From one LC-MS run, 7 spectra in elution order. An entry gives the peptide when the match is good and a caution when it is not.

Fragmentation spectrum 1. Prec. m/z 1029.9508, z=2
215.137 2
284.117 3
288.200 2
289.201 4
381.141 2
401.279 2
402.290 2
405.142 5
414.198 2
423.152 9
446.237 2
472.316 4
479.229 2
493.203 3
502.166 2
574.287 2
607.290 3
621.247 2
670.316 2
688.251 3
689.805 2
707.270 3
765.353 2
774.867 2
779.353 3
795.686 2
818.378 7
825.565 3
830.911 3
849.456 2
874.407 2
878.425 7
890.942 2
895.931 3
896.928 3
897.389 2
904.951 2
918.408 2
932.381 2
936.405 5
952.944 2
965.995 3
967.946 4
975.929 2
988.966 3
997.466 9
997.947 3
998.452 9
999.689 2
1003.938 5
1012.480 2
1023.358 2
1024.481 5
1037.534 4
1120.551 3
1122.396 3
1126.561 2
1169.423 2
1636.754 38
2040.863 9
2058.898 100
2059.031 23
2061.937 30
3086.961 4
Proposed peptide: TSSM[Oxidation]PEGDNSYC[Carbamidomethyl]LEAIIR [0.90]
Labelled peaks: 2058.898 = prec; 1636.754 = y14; 423.152 = b4; 405.142 = b4-H2O; 472.316 = y4; 1037.534 = y8; 688.251 = b7-H2O; 997.947 = prec-CH4SO++; 288.200 = y2; 401.279 = y3

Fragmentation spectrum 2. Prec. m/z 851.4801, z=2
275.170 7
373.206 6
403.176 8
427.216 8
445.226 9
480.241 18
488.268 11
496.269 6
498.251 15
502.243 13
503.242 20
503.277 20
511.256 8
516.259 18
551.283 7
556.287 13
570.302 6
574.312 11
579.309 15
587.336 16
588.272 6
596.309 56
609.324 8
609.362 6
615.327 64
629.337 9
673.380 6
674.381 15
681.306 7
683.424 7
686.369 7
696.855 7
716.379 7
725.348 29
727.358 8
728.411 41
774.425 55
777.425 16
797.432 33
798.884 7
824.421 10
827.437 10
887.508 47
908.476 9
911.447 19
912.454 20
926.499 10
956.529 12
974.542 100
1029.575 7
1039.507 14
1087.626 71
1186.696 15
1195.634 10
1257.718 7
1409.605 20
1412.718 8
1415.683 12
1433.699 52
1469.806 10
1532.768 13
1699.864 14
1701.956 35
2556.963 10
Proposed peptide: LTTEAVLSLTVAEVQK [0.99]
Labelled peaks: 974.542 = y9; 1087.626 = y10; 615.327 = b6; 774.425 = y7; 887.508 = y8; 728.411 = b7; 1701.956 = prec; 797.432 = b8-H2O; 503.277 = y4; 516.259 = b5; 587.336 = a6; 1186.696 = y11; 498.251 = b5-H2O; 956.529 = y9-H2O; 574.312 = y5; 488.268 = a5; 1469.806 = y14-H2O; 445.226 = b4; 427.216 = b4-H2O; 403.176 = int TTEA; 1029.575 = b10; 275.170 = y2; 1257.718 = y12; 673.380 = y6

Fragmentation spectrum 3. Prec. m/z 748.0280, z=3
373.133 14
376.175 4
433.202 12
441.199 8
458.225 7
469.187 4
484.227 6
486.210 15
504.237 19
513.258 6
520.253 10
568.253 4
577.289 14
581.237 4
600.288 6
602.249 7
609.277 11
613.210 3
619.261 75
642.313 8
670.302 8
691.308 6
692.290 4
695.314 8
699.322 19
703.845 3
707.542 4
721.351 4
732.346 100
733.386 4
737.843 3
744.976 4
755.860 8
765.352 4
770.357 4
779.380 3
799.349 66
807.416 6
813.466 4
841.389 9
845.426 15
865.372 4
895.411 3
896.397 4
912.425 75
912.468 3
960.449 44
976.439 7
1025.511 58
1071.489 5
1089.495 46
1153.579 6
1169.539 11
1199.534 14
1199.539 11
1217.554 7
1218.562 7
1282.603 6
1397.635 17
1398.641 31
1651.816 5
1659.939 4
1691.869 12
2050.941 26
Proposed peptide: AFQHWELIQEDILDAGNDK [0.99]
Labelled peaks: 732.346 = y7; 619.261 = y6; 912.425 = b7; 799.349 = b6; 1025.511 = b8; 1089.495 = y10; 960.449 = y9; 699.322 = b11++; 504.237 = y5; 1397.635 = b11; 845.426 = y8; 577.289 = b9++; 373.133 = int QED; 433.202 = y4; 609.277 = y11++; 1199.539 = y11-H2O; 755.860 = b12++; 670.302 = b5; 1218.562 = y11 isotope; 1217.554 = y11; 513.258 = b8++; 484.227 = b4; 1282.603 = b10; 1153.579 = b9; 1071.489 = y10-H2O; 376.175 = y3; 581.237 = int QHWE; 895.411 = b7-NH3

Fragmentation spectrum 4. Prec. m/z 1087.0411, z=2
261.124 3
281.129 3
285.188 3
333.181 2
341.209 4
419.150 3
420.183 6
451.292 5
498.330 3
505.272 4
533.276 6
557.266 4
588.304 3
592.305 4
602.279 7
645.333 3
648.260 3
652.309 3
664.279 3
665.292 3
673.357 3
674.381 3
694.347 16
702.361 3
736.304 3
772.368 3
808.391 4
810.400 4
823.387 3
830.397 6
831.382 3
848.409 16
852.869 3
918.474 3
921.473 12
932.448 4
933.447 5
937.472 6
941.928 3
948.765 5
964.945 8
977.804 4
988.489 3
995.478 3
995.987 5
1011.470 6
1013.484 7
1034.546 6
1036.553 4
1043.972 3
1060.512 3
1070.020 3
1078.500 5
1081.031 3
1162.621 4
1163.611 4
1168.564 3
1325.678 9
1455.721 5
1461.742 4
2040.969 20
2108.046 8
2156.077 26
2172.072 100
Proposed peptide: ALQGYSVEYQLLNGGELYR [0.90]
Labelled peaks: 848.409 = b8; 694.347 = y6; 921.473 = y8; 1325.678 = y11; 1034.546 = y9; 830.397 = b8-H2O; 1011.470 = b9; 1162.621 = y10; 808.391 = y7; 1461.742 = b13-H2O; 285.188 = a3; 831.382 = b8-NH3

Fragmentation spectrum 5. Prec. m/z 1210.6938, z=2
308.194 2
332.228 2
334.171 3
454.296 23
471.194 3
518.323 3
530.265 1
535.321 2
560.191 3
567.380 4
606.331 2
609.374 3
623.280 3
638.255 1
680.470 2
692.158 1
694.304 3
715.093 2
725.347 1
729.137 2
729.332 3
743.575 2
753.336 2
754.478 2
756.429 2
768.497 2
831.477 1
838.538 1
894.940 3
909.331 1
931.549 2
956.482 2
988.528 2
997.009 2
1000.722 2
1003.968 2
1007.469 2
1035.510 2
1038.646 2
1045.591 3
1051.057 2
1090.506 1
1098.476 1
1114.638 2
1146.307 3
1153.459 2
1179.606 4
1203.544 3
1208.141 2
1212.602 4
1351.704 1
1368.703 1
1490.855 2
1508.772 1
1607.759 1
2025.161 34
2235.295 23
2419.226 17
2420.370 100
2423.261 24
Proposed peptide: GQPLPPLQVPEQVAQASLIPPLK [0.90]
Labelled peaks: 2420.370 = prec; 2025.161 = y19; 2235.295 = y21; 454.296 = y4; 567.380 = y5; 535.321 = int PPLQV; 308.194 = int PLP; 1490.855 = y14; 680.470 = y6; 831.477 = b8; 838.538 = y8

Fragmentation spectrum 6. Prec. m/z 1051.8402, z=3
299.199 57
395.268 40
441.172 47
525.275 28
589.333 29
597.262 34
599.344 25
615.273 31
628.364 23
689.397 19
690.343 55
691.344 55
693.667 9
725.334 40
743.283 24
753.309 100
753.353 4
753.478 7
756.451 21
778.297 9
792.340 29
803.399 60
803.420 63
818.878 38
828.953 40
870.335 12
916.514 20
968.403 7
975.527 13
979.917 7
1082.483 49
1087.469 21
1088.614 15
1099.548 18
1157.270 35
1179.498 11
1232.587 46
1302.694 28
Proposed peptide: VFEM[Oxidation]TESQDPTMIGVAVDTIGILGSNVEGK [0.55]
Labelled peaks: 753.309 = b6; 803.420 = y8; 690.343 = y7; 1302.694 = y13; 916.514 = y9; 968.403 = b8

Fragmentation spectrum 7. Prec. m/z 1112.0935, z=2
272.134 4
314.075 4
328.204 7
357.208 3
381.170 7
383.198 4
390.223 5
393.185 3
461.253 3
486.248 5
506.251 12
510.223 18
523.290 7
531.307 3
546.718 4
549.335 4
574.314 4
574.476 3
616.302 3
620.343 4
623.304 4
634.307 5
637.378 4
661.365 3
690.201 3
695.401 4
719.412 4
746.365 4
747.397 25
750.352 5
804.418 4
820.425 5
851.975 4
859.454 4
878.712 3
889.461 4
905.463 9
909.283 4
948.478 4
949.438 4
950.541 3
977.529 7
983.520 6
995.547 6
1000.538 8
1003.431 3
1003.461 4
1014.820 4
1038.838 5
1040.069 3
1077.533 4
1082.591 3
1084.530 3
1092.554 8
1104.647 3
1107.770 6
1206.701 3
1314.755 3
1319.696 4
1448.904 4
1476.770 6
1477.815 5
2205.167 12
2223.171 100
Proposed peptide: FSSALQLGTLLDLLQIESM[Oxidation]K [0.90]
Labelled peaks: 2223.171 = prec; 747.397 = b7; 510.223 = y4; 506.251 = b5; 905.463 = b9; 1092.554 = y9; 1000.538 = b10-H2O; 977.529 = y8; 381.170 = y3; 1476.770 = y13; 634.307 = b6; 859.454 = y15++; 623.304 = y5; 804.418 = b8; 616.302 = b6-H2O

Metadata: The sample analysed here came from Bos taurus. The sample: strain: Holstein (donor dams); material: pooled embryos; setting: developed in vivo; time: 8-12 cell stage. The protease used was trypsin. Tandem mass spectra were obtained on timsTOF Pro.